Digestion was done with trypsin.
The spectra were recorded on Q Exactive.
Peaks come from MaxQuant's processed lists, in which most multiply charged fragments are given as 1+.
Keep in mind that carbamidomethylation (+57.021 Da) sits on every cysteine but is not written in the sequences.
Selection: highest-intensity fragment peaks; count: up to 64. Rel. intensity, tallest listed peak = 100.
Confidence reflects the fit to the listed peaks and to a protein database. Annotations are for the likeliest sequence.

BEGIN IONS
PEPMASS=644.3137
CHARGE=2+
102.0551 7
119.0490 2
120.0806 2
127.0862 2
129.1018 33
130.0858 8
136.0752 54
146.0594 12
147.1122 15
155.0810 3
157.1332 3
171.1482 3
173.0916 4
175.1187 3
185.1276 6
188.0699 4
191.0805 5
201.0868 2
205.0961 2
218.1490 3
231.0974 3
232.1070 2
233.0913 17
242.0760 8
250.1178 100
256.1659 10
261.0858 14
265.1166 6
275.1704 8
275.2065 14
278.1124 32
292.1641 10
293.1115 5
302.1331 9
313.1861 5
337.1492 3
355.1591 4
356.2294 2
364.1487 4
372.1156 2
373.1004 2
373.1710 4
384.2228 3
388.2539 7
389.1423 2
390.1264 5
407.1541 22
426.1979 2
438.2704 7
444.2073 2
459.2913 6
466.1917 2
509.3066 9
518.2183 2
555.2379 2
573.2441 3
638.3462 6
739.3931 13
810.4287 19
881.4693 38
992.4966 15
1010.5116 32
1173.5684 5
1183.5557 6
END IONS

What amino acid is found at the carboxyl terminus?
K, that is, lysine.

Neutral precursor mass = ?
1286.613 Da = 2 × (m/z − 1.00728).

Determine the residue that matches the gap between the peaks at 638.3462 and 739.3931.
The match is threonine (T): gap 101.0469, residue mass 101.0477.

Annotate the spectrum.
147.1122 -> y1, 275.2065 -> y2, 438.2704 -> y3, 509.3066 -> y4, 638.3462 -> y5, 739.3931 -> y6, 810.4287 -> y7, 881.4693 -> y8, 1010.5116 -> y9, 1173.5684 -> y10, 278.1124 -> b2, 407.1541 -> b3, 129.1018 -> y1-18, 130.0858 -> y1-17, 992.4966 -> y9-18, 261.0858 -> b2-17, 389.1423 -> b3-18, 390.1264 -> b3-17, 250.1178 -> a2, 155.0810 -> int(AT-18), 173.0916 -> int(AT), 201.0868 -> int(EA), 231.0974 -> int(TE), 265.1166 -> int(YE-28), 292.1641 -> int(YK), 293.1115 -> int(YE), 302.1331 -> int(ATE), 364.1487 -> int(YEA), 373.1710 -> int(EAAT), 102.0551 -> Imm-E, 136.0752 -> Imm-Y

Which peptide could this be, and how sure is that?
NYEAATEAYKK
Est. probability: 99%
Competing matches: none close

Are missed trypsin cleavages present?
The missed-cleavage count is 1, with no cut after K10.

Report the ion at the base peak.
The ion a2 gives the peak at m/z 250.1178; it corresponds to the first 2 residues (NY), charge 1+, minus CO.

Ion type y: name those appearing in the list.
y1, y2, y3, y4, y5, y6, y7, y8, y9 and y10.

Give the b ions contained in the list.
b2 and b3.